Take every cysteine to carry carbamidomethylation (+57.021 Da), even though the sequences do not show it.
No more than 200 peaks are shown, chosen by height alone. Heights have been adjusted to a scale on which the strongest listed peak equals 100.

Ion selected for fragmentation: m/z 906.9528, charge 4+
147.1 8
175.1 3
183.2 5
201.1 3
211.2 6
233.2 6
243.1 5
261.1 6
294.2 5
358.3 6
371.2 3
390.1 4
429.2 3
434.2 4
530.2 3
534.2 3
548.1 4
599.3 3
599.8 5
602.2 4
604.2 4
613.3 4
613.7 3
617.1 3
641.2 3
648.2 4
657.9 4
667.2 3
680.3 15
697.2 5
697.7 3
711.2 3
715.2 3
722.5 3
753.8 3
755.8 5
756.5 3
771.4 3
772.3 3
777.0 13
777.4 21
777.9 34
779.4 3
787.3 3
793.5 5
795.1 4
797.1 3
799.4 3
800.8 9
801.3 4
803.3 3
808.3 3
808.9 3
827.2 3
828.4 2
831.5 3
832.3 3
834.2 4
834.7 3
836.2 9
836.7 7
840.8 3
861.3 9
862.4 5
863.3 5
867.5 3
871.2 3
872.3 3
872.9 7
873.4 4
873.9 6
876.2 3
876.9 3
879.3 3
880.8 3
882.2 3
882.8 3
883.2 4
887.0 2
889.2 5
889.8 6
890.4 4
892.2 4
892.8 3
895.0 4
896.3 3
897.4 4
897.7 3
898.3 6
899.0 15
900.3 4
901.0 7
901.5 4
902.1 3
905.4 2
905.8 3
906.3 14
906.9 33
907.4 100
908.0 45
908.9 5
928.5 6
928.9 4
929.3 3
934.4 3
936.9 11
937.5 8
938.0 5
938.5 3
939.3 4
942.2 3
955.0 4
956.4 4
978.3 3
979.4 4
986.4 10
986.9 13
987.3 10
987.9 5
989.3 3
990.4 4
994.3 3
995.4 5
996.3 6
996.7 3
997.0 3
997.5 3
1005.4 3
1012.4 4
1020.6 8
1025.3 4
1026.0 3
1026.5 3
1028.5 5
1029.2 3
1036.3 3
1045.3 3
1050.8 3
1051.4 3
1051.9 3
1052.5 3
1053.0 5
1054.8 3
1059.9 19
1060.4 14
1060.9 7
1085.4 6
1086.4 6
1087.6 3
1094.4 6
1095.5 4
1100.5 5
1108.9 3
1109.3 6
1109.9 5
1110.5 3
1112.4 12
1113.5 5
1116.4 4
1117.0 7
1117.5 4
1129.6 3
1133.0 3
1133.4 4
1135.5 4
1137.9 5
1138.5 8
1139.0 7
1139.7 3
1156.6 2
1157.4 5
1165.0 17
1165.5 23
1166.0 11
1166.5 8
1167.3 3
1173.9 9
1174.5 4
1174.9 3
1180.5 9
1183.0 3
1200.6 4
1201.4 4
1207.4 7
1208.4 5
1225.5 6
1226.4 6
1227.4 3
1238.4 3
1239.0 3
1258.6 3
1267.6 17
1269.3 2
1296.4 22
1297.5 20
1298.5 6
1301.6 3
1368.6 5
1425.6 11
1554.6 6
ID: SDLFFHDYSIAPLFVQENYLHVKPVAAGGDM(+15.99)K
Conf.: confident, 99%
Alternative assignments: none in contention
Modified residues: oxidation on M31
Molecular formula: C168H246N40O48S
Explained intensity: 16%
Protein's organism: Mus musculus
Neutral mass: 3623.782 Da
Assigned peaks: 147.1 y_1, 294.2 y_2, 777.4 y_21+++, 861.3 y_9, 872.9 y_16++, 936.9 y_17++, 986.9 y_18++, 989.3 y_10, 1025.3 b_8, 1059.9 y_19++, 1094.4 b_9-H2O, 1095.5 b_9-H2O isotope, 1112.4 b_9, 1113.5 b_9 isotope, 1165.5 y_21++, 1269.3 b_21++, 1296.4 b_11, 1297.5 b_11 isotope

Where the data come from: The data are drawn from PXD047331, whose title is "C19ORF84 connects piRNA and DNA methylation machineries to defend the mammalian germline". The sample was taken from Mus musculus. The study examines how the piRNA pathway directs DNA methylation of young transposons in the male mouse germline, identifying C19ORF84 as a partner of SPOCD1 that links it to the de novo methylation machinery. Immunoprecipitation-mass spectrometry of tagged germline proteins was used to define interactors; this run is an HA-tagged DNMT3L pull-down. Protease for the digest: trypsin. Spectra from Orbitrap Fusion Lumos, fragmentation method HCD. Fragments were measured at unit resolution, so match them within 0.5 m/z.